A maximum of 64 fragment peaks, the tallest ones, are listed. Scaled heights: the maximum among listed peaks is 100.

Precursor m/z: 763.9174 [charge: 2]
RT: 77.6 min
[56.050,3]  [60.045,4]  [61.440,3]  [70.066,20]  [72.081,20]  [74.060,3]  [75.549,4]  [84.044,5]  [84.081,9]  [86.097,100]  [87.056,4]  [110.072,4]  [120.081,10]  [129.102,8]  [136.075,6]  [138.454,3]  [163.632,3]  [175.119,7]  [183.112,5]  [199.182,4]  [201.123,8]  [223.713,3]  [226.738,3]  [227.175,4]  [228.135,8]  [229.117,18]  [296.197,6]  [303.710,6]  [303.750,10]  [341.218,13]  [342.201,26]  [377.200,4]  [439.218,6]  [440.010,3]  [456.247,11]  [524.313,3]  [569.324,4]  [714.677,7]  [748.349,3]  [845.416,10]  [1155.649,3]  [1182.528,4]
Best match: LDLLNLPEELMAR
Estimated confidence: near certain
PTMs: none
Error: +1.9 ppm
Matched intensity: 62%
Cleavages seen: 6 of 12
Neutral mass: 1525.820 Da
Residues the ladder does not order: L1-D2, L4-N5, P7-L10, M11-A12
Assigned peaks: 175.12: y1, 377.20: y3, 845.42: y7, 229.12: b2, 342.20: b3, 569.32: b5, 201.12: a2, 227.18: int. LL, 228.14: int. LN, 341.22: int. LLN, 456.25: int. DLLN, 70.07: Imm-P, 84.04: Imm-E-18, 86.10: Imm-L/I, 87.06: Imm-N

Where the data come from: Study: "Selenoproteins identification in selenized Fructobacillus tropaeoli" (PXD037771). Source organism: Fructobacillus tropaeoli. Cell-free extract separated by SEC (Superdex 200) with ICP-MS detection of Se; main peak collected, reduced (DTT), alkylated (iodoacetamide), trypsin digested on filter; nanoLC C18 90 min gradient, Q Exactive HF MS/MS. Experimental condition: strain: CRL 2034; material: cell-free extract; medium: MRSf; time: 24 h growth; extract: size-exclusion chromatography selenium peak fraction, trypsin digest. The peptides come from proteins digested with trypsin. MS instrument: Q Exactive HF | fragmentation: HCD.